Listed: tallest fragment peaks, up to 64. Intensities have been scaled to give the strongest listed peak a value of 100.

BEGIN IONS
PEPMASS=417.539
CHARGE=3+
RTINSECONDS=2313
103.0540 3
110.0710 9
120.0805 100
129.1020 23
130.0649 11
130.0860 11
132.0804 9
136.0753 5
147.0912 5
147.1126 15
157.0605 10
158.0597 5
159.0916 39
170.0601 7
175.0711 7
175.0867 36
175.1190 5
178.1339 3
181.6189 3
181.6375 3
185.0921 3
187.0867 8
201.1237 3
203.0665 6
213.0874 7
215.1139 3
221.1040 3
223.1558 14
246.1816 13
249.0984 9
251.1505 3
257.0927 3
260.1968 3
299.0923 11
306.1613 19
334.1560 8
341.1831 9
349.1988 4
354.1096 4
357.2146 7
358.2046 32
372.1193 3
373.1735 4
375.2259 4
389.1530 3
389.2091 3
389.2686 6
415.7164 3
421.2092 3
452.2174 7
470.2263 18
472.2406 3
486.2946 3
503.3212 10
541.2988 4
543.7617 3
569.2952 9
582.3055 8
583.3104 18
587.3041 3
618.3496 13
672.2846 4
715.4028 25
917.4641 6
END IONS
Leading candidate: FWSDPDKEVK
Confidence: 0.99
Other candidates: nothing close
Backbone bonds with an ion: 8 of 9; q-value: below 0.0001; Measured neutral mass: 1249.595 Da; Order not fixed by the main ion series: F1-W2
Annotated peaks: 120.0805 (imm. F), 129.1020 (y1-H2O), 130.0860 (y1-NH3), 147.1126 (y1), 159.0916 (imm. W), 175.0711 (internal-SD-CO), 185.0921 (internal-DP-CO), 203.0665 (internal-SD), 213.0874 (internal-DP), 246.1816 (y2), 306.1613 (a2), 334.1560 (b2), 341.1831 (internal-PDK), 349.1988 (y6-H2O 2+), 357.2146 (y3-H2O), 358.2046 (y6 2+), 373.1735 (internal-DKE), 375.2259 (y3), 415.7164 (y7 2+), 470.2263 (internal-PDKE), 472.2406 (internal-DKEV), 486.2946 (y4-NH3), 503.3212 (y4), 543.7617 (y9-NH3 2+), 569.2952 (internal-PDKEV), 618.3496 (y5), 715.4028 (y6), 917.4641 (y8)

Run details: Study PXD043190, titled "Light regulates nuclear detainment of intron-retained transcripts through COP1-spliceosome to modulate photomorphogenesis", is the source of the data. The origin of the sample is Arabidopsis thaliana. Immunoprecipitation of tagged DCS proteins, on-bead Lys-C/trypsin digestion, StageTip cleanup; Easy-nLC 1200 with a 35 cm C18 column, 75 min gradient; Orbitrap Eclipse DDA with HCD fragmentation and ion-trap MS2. Experimental condition: genotype: DCS2 overexpression (YFP tag); treatment: immunoprecipitation bait DCS2 (YFP tag). The enzyme used for digestion was trypsin. MS/MS fragmentation: HCD.